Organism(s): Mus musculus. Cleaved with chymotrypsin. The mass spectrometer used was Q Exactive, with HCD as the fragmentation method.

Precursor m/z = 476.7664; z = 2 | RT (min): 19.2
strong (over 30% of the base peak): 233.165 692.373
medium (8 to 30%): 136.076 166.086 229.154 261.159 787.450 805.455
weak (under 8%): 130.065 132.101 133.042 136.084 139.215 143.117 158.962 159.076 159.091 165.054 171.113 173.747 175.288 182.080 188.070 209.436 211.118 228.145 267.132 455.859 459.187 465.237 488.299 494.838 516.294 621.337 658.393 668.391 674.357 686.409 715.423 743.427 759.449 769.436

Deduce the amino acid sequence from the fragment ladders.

Neutral mass 951.518 Da (precursor m/z 476.7664, 2+).

The y ions, taken from the C-terminus, build up from water plus a proton (19.018):
y1 166.086: +147.068 = F
y2 267.132: +101.046 = T
y4 465.237: +198.105 = tentatively P + T, order unknown
y5 621.337: +156.100 = R
y6 692.373: +71.036 = A
y7 805.455: +113.082 = L/I
Beyond the last y ion, up to the whole peptide (MH+): 147.07 = F

b series | from N-terminus | start H+ (1.007):
b2 261.159: +260.152 = tentatively F + L/I, order unknown
b4 488.299: +227.140 = tentatively A + R, or L/I + N, or Q + V, order unknown
b6 686.409: +198.110 = tentatively P + T, order unknown
b7 787.450: +101.041 = T
How far from the last b ion to MH+ minus water? 147.06 = F

These singly charged ions give only part of the sequence: FLAR[198.110 Da]TF. Any L could be I.

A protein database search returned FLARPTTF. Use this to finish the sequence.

PT weighs 198.100, for the gap of 198.110.
Whole peptide: calculated 951.518 Da, measured 951.518.

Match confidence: firm
Fragment ions: 166.086 -> y1, 228.145 -> internal-AR, 233.165 -> a2, 261.159 -> b2, 267.132 -> y2, 465.237 -> y4, 488.299 -> b4, 621.337 -> y5, 668.391 -> b6-H2O, 674.357 -> y6-H2O, 686.409 -> b6, 692.373 -> y6, 759.449 -> a7, 769.436 -> b7-H2O, 787.450 -> b7, 805.455 -> y7